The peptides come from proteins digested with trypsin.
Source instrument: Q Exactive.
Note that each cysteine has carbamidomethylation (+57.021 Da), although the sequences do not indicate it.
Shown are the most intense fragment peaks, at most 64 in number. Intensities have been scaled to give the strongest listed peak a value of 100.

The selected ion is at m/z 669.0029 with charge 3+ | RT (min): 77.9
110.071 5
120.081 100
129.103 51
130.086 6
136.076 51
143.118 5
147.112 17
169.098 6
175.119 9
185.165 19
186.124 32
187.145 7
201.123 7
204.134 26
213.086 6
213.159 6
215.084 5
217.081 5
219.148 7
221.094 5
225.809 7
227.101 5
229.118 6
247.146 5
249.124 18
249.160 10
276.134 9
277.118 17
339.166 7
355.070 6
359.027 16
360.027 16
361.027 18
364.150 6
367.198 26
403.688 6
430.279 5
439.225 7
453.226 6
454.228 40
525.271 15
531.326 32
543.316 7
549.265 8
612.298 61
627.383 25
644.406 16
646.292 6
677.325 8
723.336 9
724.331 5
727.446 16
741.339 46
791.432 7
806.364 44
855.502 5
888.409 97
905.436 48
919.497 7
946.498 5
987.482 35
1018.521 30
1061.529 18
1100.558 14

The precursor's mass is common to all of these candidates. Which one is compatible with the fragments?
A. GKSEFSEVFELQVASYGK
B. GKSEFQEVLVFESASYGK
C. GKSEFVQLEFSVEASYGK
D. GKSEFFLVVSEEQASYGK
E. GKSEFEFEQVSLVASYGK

Final answer: B, GKSEFQEVLVFESASYGK. How many b and y ions does each candidate match? 7 for A, 19 for B, 9 for C, 7 for D and 7 for E.

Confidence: confident
Annotation: [(120.08, "imm(F)"), (888.41, "y8"), (612.30, "y6"), (136.08, "imm(Y)"), (129.10, "y1-H2O"), (905.44, "b8"), (741.34, "y7"), (806.36, "b7"), (454.23, "y4"), (987.48, "y9"), (186.12, "b2"), (1018.52, "b9"), (367.20, "y3"), (204.13, "y2"), (185.17, "VL-CO internal"), (249.12, "EF-CO internal"), (277.12, "EF internal"), (147.11, "y1"), (525.27, "y5"), (1100.56, "y10"), (723.34, "y7-H2O"), (276.13, "FQ internal"), (677.33, "b6"), (549.27, "b5"), (201.12, "EV-CO internal"), (339.17, "b6++"), (219.15, "VF-CO internal"), (169.10, "b2-NH3"), (364.15, "SEF internal"), (453.23, "b8++"), (213.16, "VL internal"), (130.09, "y1-NH3"), (403.69, "b7++"), (229.12, "EV internal"), (221.09, "YG internal"), (217.08, "SE internal"), (247.15, "VF internal")]